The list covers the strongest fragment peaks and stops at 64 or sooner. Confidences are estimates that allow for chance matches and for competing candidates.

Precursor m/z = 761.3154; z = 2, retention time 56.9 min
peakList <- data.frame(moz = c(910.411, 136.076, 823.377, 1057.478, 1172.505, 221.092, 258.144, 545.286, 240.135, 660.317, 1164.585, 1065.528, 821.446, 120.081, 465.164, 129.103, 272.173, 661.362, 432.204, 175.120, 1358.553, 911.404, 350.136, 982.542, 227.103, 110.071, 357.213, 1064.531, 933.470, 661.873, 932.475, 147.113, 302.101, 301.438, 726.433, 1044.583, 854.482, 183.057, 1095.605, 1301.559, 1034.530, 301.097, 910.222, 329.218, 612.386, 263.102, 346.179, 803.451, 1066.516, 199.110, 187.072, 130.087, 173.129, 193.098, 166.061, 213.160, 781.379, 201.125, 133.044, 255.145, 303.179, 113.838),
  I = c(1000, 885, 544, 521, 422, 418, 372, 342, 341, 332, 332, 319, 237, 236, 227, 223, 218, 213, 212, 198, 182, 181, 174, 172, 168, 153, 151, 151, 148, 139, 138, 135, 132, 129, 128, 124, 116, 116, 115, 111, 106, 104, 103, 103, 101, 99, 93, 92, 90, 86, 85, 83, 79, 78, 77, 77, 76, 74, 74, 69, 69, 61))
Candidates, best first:
1. YGEDFSYDLC[Carbamidomethyl]PR (0.90)
PTMs: carbamidomethylation on C10 | Monoisotopic mass: 1520.6242 Da | Precursor error: -5.2 ppm | Matched intensity: 53% | Bonds covered: 11 of 11 | Source protein: Phospholipase B-like (plbd1a, B3DJ80) | Organism: Danio rerio | Precursor neutral mass: 1520.616 Da | Order taken from the database: none
Marked peaks:
- 910.411: y_7
- 136.076: imm. Y
- 823.377: y_6
- 1057.478: y_8
- 1172.505: y_9
- 221.092: b_2
- 545.286: y_4
- 660.317: y_5
- 120.081: imm. F
- 465.164: b_4
- 272.173: y_2
- 432.204: y_3
- 175.120: y_1
- 1358.553: y_11
- 350.136: b_3
- 302.101: int. GED
- 1301.559: y_10
- 263.102: int. DF
- 187.072: int. GE
- 193.098: a_2
- 133.044: imm. C(cam)
- 255.145: y_2-17

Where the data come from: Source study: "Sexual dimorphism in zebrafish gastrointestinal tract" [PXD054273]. Organism of origin: Danio rerio. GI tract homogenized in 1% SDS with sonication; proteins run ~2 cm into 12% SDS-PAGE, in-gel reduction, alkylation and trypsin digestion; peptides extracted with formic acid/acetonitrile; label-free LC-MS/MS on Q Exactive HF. Experimental condition: material: gastrointestinal tract. Digestion: trypsin. The instrument in this experiment was Q Exactive HF; ions were fragmented by HCD.